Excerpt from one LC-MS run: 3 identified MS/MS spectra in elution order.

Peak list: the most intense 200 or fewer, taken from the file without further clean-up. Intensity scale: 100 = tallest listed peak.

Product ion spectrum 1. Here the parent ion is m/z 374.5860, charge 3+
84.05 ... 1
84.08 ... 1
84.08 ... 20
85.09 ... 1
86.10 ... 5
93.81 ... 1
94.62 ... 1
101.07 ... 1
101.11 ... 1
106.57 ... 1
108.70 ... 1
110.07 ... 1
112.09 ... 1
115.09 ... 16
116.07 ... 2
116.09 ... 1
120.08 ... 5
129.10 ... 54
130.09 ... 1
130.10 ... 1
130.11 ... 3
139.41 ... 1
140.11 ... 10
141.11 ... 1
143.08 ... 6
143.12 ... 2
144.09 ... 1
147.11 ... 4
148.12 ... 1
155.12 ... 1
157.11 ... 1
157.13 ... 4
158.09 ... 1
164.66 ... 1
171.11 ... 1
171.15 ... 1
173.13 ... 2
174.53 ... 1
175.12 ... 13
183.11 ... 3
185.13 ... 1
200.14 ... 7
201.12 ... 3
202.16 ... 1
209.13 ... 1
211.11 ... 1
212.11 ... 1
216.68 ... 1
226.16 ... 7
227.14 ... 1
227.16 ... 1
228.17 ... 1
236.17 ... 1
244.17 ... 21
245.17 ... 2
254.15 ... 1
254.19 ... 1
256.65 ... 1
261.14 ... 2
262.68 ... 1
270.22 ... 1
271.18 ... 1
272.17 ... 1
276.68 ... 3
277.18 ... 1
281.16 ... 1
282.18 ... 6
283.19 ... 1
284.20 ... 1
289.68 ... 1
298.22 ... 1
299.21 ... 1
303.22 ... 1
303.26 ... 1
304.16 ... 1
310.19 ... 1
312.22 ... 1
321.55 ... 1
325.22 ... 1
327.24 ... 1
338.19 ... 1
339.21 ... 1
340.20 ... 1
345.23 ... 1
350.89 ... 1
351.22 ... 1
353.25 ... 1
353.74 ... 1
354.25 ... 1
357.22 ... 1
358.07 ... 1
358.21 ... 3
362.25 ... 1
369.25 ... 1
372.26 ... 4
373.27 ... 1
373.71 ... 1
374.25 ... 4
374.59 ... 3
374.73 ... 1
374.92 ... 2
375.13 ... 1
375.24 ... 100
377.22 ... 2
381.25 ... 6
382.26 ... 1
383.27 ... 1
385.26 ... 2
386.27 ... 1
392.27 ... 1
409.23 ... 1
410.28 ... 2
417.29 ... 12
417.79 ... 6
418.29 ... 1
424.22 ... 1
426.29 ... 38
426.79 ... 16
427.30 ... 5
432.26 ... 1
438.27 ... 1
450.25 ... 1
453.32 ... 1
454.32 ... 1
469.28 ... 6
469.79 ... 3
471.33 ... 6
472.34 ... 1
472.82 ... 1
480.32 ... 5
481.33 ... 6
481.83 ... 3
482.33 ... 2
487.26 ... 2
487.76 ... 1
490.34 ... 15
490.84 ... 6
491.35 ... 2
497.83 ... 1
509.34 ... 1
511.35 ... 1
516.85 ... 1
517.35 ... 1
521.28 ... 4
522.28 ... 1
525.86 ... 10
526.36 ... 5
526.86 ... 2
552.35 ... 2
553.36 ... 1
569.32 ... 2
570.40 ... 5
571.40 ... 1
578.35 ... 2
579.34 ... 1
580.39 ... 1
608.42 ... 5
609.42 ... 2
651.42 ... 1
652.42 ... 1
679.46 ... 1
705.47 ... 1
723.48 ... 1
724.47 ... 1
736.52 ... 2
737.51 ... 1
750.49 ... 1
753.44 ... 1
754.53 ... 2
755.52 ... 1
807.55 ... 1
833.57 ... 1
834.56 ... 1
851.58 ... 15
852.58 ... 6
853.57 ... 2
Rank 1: AAKPK[Propionyl]VVKPK
Probability correct: 90%
Bond coverage: 9 of 9; Species: Homo sapiens; Order not shown by the fragments: none
What each peak is: K-NH3 immonium (84.08), K-NH3 immonium isotope (85.09), K immonium (101.11), a2 (115.09), a2 isotope (116.09), y1-H2O (129.10), y1-NH3 (130.09), y1-H2O isotope (130.11), b2 (143.08), b2 isotope (144.09), y1 (147.11), y1 isotope (148.12), y2-H2O (226.16), y2-NH3 (227.14), y2-H2O isotope (227.16), y4^2 (236.17), y2 (244.17), y2 isotope (245.17), b3-NH3 (254.15), b3 (271.18), b5^2 (276.68), b5^2 isotope (277.18), internal VKP (325.22), internal VVK (327.24), y3-H2O (354.25), y6-NH3^2 (369.25), y3 (372.26), y3 isotope (373.27), precursor^3 (374.59), precursor^3 isotope (374.92), internal PK[Propionyl]V (381.25), internal PK[Propionyl]V isotope (382.26), internal K[Propionyl]VV (383.27), internal KPK[Propionyl] (410.28), y7^2 (426.29), y7^2 isotope (426.79), y7^2 2nd isotope (427.30), y4-H2O (453.32), y4 (471.33), y4 isotope (472.34), internal PK[Propionyl]VV (480.32), y8^2 (490.34), y8^2 isotope (490.84), y8^2 2nd isotope (491.35), internal KPK[Propionyl]V (509.34), y9^2 (525.86), y9^2 isotope (526.36), y9^2 2nd isotope (526.86), b5 (552.35), b5 isotope (553.36), y5 (570.40), y5 isotope (571.40), internal PK[Propionyl]VVK (608.42), internal PK[Propionyl]VVK isotope (609.42), b6 (651.42), b6 isotope (652.42), internal PK[Propionyl]VVKP (705.47), b7 (750.49), y6 (754.53), y7 (851.58), y7 isotope (852.58)

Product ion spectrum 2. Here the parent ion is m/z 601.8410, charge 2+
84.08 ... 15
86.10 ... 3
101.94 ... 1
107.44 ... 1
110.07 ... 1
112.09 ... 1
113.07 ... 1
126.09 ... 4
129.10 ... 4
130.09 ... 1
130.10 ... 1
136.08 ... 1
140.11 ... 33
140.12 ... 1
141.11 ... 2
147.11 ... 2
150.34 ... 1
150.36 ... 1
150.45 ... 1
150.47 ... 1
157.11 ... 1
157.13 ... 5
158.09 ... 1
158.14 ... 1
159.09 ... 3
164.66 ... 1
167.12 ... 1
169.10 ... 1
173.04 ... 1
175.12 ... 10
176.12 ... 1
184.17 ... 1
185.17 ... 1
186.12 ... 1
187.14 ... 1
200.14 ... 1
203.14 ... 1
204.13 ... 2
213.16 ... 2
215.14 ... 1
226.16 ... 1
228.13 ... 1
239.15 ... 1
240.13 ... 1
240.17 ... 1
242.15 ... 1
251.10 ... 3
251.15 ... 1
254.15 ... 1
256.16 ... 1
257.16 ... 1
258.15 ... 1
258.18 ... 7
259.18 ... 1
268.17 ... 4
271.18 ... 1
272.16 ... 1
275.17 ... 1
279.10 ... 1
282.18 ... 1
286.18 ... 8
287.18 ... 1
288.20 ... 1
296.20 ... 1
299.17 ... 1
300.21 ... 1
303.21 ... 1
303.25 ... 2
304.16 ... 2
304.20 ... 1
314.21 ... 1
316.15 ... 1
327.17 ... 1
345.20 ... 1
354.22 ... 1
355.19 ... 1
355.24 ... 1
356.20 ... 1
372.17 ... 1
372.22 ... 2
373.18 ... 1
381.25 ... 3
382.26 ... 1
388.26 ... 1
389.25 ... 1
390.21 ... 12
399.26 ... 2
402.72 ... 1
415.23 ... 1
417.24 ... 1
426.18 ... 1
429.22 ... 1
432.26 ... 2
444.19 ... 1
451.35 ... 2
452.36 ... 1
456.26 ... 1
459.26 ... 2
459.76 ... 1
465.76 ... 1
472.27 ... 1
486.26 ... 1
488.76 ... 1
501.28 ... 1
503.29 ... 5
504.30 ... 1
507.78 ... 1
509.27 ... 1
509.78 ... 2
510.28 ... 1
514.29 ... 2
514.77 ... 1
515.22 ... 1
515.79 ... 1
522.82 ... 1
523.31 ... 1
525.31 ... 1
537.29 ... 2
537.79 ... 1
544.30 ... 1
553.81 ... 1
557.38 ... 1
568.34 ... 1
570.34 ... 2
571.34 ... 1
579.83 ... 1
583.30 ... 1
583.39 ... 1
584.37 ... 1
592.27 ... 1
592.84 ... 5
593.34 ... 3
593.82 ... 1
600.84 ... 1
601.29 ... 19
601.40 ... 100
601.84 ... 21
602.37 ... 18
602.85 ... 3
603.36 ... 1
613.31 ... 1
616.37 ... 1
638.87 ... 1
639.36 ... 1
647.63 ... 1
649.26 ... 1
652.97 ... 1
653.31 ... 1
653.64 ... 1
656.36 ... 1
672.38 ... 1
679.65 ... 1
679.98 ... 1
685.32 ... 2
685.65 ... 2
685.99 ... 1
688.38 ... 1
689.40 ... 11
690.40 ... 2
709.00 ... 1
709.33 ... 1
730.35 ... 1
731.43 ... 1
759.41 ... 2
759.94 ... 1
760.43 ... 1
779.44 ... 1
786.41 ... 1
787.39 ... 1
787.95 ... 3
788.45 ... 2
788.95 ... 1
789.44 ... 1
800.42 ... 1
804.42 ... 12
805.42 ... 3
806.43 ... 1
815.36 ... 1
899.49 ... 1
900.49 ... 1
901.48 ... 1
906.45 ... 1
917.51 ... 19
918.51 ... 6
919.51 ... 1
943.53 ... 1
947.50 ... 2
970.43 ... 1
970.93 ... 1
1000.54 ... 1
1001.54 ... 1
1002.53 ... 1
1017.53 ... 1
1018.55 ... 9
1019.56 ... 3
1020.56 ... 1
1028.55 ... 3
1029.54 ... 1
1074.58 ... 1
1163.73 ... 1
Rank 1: K[Propionyl]TLDSVAKER
Probability correct: 90%
Bond coverage: 8 of 9; Species: Homo sapiens; Order not shown by the fragments: S5-V6
What each peak is: K-NH3 immonium (84.08), L/I immonium (86.10), R-NH3 immonium (112.09), y1-H2O (157.11), a1 (157.13), y1-NH3 (158.09), a1 isotope (158.14), y1 (175.12), y1 isotope (176.12), internal TL-CO (187.14), internal AK (200.14), internal TL (215.14), a2 (258.18), a2 isotope (259.18), b2-H2O (268.17), b2 (286.18), b2 isotope (287.18), y2 (304.16), internal LDS (316.15), y6^2 (345.20), b3-H2O (381.25), b3-H2O isotope (382.26), b3 (399.26), y7^2 (402.72), y3-NH3 (415.23), y3 (432.26), y8^2 (459.26), y8^2 isotope (459.76), y4-NH3 (486.26), y4 (503.29), y4 isotope (504.30), y9^2 (509.78), y9^2 isotope (510.28), b4 (514.29), precursor-H2O^2 (592.84), precursor-H2O^2 isotope (593.34), precursor^2 (601.84), y6 (689.40), y6 isotope (690.40), y7-H2O (786.41), y7-NH3 (787.39), y7 (804.42), y7 isotope (805.42), y7 2nd isotope (806.43), y8-H2O (899.49), y8-NH3 (900.49), y8 (917.51), y8 isotope (918.51), y8 2nd isotope (919.51), y9-H2O (1000.54), y9-H2O isotope (1001.54), y9-H2O 2nd isotope (1002.53), y9 (1018.55), y9 isotope (1019.56), y9 2nd isotope (1020.56), b9 (1028.55)

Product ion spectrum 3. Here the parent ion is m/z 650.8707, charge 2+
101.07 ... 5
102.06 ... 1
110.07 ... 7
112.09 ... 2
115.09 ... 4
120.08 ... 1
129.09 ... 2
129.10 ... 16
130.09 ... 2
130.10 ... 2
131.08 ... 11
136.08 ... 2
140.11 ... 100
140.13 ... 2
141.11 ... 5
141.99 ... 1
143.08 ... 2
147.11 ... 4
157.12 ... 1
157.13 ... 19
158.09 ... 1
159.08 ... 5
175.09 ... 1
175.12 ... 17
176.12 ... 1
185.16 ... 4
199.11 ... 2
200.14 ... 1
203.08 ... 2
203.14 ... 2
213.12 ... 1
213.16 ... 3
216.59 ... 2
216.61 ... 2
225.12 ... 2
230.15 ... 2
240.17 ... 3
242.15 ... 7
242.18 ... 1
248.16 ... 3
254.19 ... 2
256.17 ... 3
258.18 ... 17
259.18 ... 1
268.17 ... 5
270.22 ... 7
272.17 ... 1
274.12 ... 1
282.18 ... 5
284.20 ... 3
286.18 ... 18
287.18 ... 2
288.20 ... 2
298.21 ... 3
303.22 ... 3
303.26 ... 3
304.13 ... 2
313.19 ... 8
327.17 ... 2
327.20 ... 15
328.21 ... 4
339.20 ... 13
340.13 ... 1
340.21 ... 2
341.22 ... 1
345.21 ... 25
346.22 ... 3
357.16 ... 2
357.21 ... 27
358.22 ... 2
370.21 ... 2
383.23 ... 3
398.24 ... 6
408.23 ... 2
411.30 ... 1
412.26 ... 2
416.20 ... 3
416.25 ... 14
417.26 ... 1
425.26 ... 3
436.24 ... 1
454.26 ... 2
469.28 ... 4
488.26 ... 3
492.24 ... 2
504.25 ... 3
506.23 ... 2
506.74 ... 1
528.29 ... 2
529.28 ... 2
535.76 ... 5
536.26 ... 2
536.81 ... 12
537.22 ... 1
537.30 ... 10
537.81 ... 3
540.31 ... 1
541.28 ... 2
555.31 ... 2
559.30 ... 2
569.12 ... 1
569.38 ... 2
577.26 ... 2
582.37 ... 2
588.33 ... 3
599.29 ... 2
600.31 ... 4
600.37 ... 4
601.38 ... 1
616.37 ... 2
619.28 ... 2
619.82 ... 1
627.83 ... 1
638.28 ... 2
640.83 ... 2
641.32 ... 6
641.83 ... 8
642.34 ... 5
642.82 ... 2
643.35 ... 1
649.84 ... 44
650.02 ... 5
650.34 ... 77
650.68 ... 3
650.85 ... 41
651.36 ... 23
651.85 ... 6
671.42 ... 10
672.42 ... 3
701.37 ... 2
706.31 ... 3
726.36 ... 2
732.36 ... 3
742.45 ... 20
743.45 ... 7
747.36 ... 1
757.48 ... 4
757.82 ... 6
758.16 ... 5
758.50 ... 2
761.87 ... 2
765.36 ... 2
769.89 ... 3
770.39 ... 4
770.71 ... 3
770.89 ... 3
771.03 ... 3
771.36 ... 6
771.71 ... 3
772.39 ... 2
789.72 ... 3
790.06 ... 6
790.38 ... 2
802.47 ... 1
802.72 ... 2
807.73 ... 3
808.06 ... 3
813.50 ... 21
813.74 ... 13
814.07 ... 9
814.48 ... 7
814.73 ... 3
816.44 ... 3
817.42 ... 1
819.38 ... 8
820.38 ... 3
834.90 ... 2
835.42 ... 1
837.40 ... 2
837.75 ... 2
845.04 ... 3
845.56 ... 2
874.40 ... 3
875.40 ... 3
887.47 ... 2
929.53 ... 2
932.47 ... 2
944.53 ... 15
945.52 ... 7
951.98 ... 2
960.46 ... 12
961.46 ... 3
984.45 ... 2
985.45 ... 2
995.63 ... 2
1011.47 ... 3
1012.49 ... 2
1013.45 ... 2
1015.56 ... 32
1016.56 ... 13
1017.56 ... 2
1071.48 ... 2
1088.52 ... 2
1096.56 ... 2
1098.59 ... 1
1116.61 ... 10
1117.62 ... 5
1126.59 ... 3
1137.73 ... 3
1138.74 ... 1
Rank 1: K[Propionyl]TAMAAAK[Propionyl]APTK
Probability correct: 90%
Bond coverage: 11 of 11; Species: Homo sapiens; Order not shown by the fragments: none
What each peak is: y1-H2O (129.10), y1-NH3 (130.09), y1 (147.11), a1 (157.13), y2-H2O (230.15), y2 (248.16), a2 (258.18), a2 isotope (259.18), b2-H2O (268.17), internal AMA (274.12), b2 (286.18), b2 isotope (287.18), internal TAM (304.13), y3-H2O (327.20), y3-H2O isotope (328.21), b3-H2O (339.20), b3-H2O isotope (340.21), y3 (345.21), y3 isotope (346.22), b3 (357.21), b3 isotope (358.22), y4-H2O (398.24), y4 (416.25), y4 isotope (417.26), b4 (488.26), b5-H2O (541.28), b5 (559.30), y5-H2O (582.37), y5 (600.37), y5 isotope (601.38), y6 (671.42), b7 (701.37), y7 (742.45), y7 isotope (743.45), y8 (813.50), y9 (944.53), y10 (1015.56), y10 isotope (1016.56), y10 2nd isotope (1017.56), y11-H2O (1098.59), y11 (1116.61), y11 isotope (1117.62)

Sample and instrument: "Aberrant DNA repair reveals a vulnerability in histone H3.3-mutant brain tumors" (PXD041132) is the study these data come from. Biological source: Homo sapiens. Recorded for this sample: strain: U2OS; material: cells (histone gel bands from total extract). The proteins were cleaved with trypsin. Fragment spectra were generated by HCD and measured on Q Exactive HF.